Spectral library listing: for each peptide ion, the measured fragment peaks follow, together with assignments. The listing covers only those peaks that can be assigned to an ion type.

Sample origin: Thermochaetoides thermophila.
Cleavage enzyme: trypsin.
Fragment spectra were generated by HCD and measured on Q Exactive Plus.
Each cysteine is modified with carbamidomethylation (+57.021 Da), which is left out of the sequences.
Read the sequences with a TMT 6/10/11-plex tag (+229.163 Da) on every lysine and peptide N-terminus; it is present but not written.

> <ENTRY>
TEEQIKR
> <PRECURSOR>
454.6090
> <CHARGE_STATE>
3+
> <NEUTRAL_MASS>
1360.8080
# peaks
112.087 = 16 imm. R-17
158.092 = 29 y_1-17
175.119 = 100 y_1
230.170 = 98 intact tag
303.223 = 10 a_1
331.217 = 28 b_1
387.263 = 44 y_4(2+)
432.265 = 9 a_2
448.607 = 8 precursor-18(3+)
448.939 = 11 precursor-18(3+) 13C
451.785 = 33 y_5(2+)
460.259 = 59 b_2
515.350 = 53 y_2-17
516.305 = 15 y_6(2+)
561.308 = 12 a_3
589.302 = 68 b_3
594.352 = 53 b_6(2+)
628.435 = 16 y_3-17
689.367 = 10 a_4
717.362 = 49 b_4
830.445 = 14 b_5
//
Confidence: 0.99

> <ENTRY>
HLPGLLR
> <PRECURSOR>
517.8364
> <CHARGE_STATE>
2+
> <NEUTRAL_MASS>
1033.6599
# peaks
110.071 = 3 imm. H
112.087 = 4 imm. R-17
155.081 = 4 PG internal
158.092 = 10 y_1-17
175.119 = 82 y_1
230.170 = 65 intact tag
268.165 = 11 LPG internal
271.176 = 14 y_2-17
288.202 = 4 y_2
317.697 = 24 b_4(2+)
339.233 = 19 a_1
367.228 = 81 b_1
374.238 = 17 b_5(2+)
381.249 = 8 LPGL internal
384.260 = 3 y_3-17
430.780 = 4 b_6(2+)
452.317 = 11 a_2
458.307 = 4 y_4
480.312 = 94 b_2
508.832 = 8 precursor-18(2+)
509.327 = 12 precursor-17(2+)
538.334 = 28 y_5-17
555.360 = 100 y_5
634.387 = 32 b_4
651.419 = 7 y_6-17
668.445 = 66 y_6
719.475 = 24 a_5
747.471 = 56 b_5
832.559 = 8 a_6
860.558 = 24 b_6
//
Confidence: 0.99

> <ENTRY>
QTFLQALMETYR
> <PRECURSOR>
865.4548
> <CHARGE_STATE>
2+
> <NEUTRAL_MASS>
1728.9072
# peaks
104.053 = 7 imm. M
120.080 = 20 imm. F
136.075 = 25 imm. Y
158.092 = 9 y_1-17
175.118 = 44 y_1
230.170 = 100 intact tag
321.154 = 14 y_2-17
330.233 = 27 a_1
338.181 = 10 y_2
358.228 = 64 b_1
422.203 = 11 y_3-17
431.281 = 10 a_2
439.229 = 33 y_3
459.276 = 32 b_2
578.349 = 13 a_3
606.343 = 40 b_3
682.284 = 7 y_5-17
699.312 = 11 y_5
719.428 = 42 b_4
812.397 = 14 y_6
847.486 = 53 b_5
856.453 = 25 precursor-18(2+)
856.950 = 55 precursor-17(2+)
883.431 = 34 y_7
918.523 = 63 b_6
1011.487 = 36 y_8
1031.607 = 46 b_7
1124.573 = 40 y_9
1162.644 = 14 b_8
1271.643 = 46 y_10
1291.680 = 24 b_9
1372.689 = 72 y_11
1374.714 = 8 b_10-18
1392.737 = 10 b_10
//
Confidence: 0.90

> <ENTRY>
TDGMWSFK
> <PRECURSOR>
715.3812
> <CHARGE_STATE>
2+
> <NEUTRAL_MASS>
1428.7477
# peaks
120.080 = 19 imm. F
230.169 = 100 intact tag
331.217 = 9 b_1
376.274 = 69 y_1
446.243 = 41 b_2
503.263 = 9 b_3
523.343 = 15 y_2
606.307 = 11 a_4
610.375 = 25 y_3
634.305 = 17 b_4
706.371 = 17 precursor-18(2+)
792.388 = 8 a_5
796.456 = 21 y_4
820.382 = 17 b_5
907.412 = 17 b_6
984.515 = 38 y_6
1099.543 = 14 y_7
//
Confidence: 0.99

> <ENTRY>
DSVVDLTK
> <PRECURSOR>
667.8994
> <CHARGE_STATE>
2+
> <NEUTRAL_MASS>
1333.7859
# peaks
230.169 = 64 intact tag
345.196 = 40 b_1
376.275 = 52 y_1
404.232 = 7 a_2
432.227 = 24 b_2
477.322 = 23 y_2
503.302 = 14 a_3
531.296 = 36 b_3
590.406 = 68 y_3
630.367 = 32 b_4
658.895 = 25 precursor-18(2+)
705.433 = 38 y_4
745.391 = 100 b_5
804.502 = 32 y_5
858.475 = 21 b_6
903.568 = 11 y_6
959.526 = 12 b_7
990.601 = 33 y_7
//
Confidence: 0.99